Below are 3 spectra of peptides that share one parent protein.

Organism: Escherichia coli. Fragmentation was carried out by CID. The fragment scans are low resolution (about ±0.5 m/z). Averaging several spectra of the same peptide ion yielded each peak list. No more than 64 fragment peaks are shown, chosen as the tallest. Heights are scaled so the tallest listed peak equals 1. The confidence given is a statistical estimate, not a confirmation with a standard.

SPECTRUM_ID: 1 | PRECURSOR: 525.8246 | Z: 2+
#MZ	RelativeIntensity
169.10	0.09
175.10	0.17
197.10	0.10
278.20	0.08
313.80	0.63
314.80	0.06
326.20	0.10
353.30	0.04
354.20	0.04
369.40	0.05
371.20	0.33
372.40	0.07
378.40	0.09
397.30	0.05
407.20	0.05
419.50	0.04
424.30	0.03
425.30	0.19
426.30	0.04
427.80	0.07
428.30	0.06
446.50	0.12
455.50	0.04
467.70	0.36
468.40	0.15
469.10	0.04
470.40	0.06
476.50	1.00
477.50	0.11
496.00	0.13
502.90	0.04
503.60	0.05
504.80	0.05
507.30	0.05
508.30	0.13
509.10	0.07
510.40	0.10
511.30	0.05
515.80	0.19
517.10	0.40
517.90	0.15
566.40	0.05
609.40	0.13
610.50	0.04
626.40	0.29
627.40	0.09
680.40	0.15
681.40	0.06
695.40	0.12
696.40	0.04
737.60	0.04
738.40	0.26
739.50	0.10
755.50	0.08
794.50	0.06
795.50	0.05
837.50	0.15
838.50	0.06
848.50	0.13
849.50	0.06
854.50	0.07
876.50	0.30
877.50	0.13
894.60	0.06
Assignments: 175.10 = y1 +R, 371.20 = y3 +PV, 626.40 = y5 +VR, 313.80 = y5++, 755.50 = y6 +E, 378.40 = y6++, 854.50 = y7 +V, 427.80 = y7++, 476.50 = y8++ +P, 197.10 = b2 +VP, 425.30 = b4 +VE, 680.40 = b6 +VR, 876.50 = b8 +PV, 353.30 = y3-H2O, 609.40 = y5-NH3, 738.40 = y6-NH3, 837.50 = y7-NH3, 278.20 = b3-H2O, 407.20 = b4-H2O, 169.10 = a2, 848.50 = a8, 517.10 = p-H2O++, 372.40 = y3 iso1, 426.30 = b4 iso1, 610.50 = y5-NH3 iso1, 627.40 = y5 iso1, 681.40 = b6 iso1, 739.50 = y6-NH3 iso1, 838.50 = y7-NH3 iso1, 877.50 = b8 iso1
Top hit: VPVEVRPVR
Confidence in the match: near certain, 99%
Alternative assignments: none

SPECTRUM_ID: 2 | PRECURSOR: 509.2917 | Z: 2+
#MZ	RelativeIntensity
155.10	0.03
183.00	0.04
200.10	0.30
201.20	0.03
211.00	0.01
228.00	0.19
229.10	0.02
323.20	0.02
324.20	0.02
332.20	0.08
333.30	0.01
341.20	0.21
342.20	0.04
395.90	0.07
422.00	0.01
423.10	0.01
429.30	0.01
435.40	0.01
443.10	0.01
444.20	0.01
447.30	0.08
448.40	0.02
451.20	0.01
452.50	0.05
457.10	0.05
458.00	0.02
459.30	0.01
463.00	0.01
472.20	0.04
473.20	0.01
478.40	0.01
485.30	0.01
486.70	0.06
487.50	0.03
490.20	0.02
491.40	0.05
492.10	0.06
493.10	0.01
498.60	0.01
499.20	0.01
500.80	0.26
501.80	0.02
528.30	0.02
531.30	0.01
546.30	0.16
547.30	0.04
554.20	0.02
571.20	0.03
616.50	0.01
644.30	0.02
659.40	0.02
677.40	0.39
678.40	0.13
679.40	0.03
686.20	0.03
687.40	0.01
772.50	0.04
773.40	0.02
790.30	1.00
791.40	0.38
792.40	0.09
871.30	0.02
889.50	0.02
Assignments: 332.20 = y3 +GKK, 447.30 = y4 +D, 546.30 = y5 +V, 677.40 = y6 +M, 790.30 = y7 +L, 395.90 = y7++, 228.00 = b2 +NI, 341.20 = b3 +L, 472.20 = b4 +M, 571.20 = b5 +V, 686.20 = b6 +D, 871.30 = b8 +GK, 528.30 = y5-H2O, 659.40 = y6-H2O, 772.50 = y7-H2O, 323.20 = b3-H2O, 200.10 = a2, 448.40 = y4 iso1, 473.20 = b4 iso1, 547.30 = y5 iso1, 678.40 = y6 iso1, 791.40 = y7 iso1
Top hit: NILMVDGKK
Confidence in the match: near certain, 99%
Alternative assignments: none

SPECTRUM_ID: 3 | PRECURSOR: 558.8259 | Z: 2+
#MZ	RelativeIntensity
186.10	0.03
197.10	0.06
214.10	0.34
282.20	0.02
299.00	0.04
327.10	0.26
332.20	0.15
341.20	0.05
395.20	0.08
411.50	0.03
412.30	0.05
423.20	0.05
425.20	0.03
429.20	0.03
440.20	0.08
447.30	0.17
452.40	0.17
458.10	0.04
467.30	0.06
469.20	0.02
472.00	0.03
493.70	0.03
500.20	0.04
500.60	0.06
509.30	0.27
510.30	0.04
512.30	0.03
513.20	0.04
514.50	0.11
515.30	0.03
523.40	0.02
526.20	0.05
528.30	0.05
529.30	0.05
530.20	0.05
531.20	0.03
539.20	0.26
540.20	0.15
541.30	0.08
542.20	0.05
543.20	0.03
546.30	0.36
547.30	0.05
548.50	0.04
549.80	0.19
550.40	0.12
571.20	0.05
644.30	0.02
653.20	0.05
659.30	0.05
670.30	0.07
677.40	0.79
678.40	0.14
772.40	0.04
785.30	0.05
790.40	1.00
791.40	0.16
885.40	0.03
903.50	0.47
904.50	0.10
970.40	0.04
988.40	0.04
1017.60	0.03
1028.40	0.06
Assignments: 332.20 = y3 +GKK, 447.30 = y4 +D, 546.30 = y5 +V, 677.40 = y6 +M, 790.40 = y7 +L, 903.50 = y8 +I, 452.40 = y8++, 1017.60 = y9 +N, 509.30 = y9++, 214.10 = b2 +VN, 327.10 = b3 +I, 440.20 = b4 +L, 571.20 = b5 +M, 670.30 = b6 +V, 785.30 = b7 +D, 429.20 = y4-H2O, 528.30 = y5-H2O, 659.30 = y6-H2O, 772.40 = y7-H2O, 885.40 = y8-H2O, 197.10 = b2-NH3, 423.20 = b4-NH3, 186.10 = a2, 412.30 = a4, 549.80 = p-H2O++, 547.30 = y5 iso1, 678.40 = y6 iso1, 791.40 = y7 iso1, 904.50 = y8 iso1
Top hit: VNILMVDGKK
Confidence in the match: near certain, 99%
Alternative assignments: none

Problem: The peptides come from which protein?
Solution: Small ribosomal subunit protein uS7 (rpsG, P02359).

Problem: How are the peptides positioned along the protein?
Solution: VNILMVDGKK (27-36), NILMVDGKK (28-36), VPVEVRPVR (87-95).

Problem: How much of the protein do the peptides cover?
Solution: That is 19 of 179 residues, so 11%.